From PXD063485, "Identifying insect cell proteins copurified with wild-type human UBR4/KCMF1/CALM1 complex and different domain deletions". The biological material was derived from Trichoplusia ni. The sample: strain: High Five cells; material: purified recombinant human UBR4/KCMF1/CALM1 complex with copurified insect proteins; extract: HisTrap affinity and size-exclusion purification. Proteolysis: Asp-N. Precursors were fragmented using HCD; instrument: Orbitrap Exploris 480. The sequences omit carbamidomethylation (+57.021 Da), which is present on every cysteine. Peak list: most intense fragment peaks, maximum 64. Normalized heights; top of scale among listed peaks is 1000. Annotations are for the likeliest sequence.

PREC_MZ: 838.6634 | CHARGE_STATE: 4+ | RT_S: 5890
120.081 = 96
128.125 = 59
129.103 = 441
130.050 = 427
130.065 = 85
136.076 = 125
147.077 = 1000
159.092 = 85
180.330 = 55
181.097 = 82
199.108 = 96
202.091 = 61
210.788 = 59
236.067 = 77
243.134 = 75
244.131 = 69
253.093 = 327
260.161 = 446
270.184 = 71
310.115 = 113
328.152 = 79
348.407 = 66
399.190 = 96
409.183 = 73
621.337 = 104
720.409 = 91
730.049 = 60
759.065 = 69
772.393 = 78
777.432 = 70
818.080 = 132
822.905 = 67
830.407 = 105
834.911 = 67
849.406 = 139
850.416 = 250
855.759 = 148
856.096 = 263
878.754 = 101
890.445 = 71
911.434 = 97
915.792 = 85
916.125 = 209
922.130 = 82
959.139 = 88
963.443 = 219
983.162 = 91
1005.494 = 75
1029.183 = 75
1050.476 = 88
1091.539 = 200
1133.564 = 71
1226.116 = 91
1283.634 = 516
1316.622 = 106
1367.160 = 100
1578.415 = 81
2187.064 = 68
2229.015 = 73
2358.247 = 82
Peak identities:
y_7: 849.406
y_8: 963.443
y_9: 1091.539
y_17²⁺: 1005.494
y_23²⁺: 1316.622
b_2: 253.093
b_3: 310.115
b_4: 409.183
b_6: 621.337
b_7: 720.409
b_8: 777.432
b_17²⁺: 850.416
internal GVL: 270.184
Y immonium: 136.076
W immonium: 159.092
Suggested sequence: DHGVLVVGYGTDEKGGDYWLVKNSWGRTWG
Estimated probability: 90%
Elemental formula: C153H219N41O45 | Calculated monoisotopic mass: 3350.6109 Da | Intensity explained: 24% | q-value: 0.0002 | Organism: Trichoplusia ni | Precursor neutral mass: 3350.624 Da | Order not shown by the fragments: D1-H2, L5-V6, Y9-E13, K14-D17, Y18-V21, S24-G30